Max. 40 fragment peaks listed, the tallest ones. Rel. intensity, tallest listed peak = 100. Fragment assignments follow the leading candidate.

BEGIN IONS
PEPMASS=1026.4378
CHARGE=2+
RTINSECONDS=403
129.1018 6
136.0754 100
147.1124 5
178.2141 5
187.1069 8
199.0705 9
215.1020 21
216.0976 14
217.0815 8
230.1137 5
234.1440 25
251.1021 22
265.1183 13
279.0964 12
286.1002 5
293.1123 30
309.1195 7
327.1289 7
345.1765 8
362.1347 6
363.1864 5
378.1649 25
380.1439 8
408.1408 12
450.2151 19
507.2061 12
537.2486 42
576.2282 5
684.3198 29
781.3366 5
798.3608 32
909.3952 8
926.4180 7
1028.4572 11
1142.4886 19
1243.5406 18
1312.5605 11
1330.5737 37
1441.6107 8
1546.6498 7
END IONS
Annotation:
* 136.08 = imm Y
* 537.25 = y5
* 1330.57 = y12
* 798.36 = y7
* 293.11 = internal YE
* 684.32 = y6
* 378.16 = b3
* 234.14 = y2
* 251.10 = internal DY-CO
* 215.10 = b2
* 450.22 = y4
* 1142.49 = y10
* 1243.54 = y11
* 216.10 = internal SQ
* 265.12 = internal YE-CO
* 279.10 = internal DY
* 408.14 = internal DYE
* 507.21 = b4
* 1312.56 = y12-H2O
* 199.07 = internal ES-H2O
* 1441.61 = y13-NH3
* 217.08 = internal ES
* 345.18 = y3-H2O
* 909.40 = y8-NH3
* 187.11 = a2
* 380.14 = internal YES
* 926.42 = y8
* 129.10 = y1-H2O
* 362.13 = internal YES-H2O
* 230.11 = internal TQ
* 147.11 = y1
* 576.23 = b5-H2O
* 781.34 = y7-NH3
* 363.19 = y3
Putative peptide: VDYESQSTDTQNFSSESK
Assignment confidence: very strong, 99%
Modified residues: none
Calculated mass: 2050.8603 Da
Precursor mass error: +0.3 ppm
Share of listed intensity explained: 94%
Neutral mass: 2050.861 Da

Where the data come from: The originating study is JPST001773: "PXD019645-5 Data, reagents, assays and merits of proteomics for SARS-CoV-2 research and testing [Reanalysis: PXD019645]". Deep-scale proteomes of cell line models used in SARS-CoV-2 research (Calu-3, Caco-2, ACE2-transfected A549, Vero E6) and proteome changes upon viral infection of Vero E6 cells, reanalysed here. The proteins underwent trypsin digestion. Analysis was carried out on Orbitrap Fusion Lumos.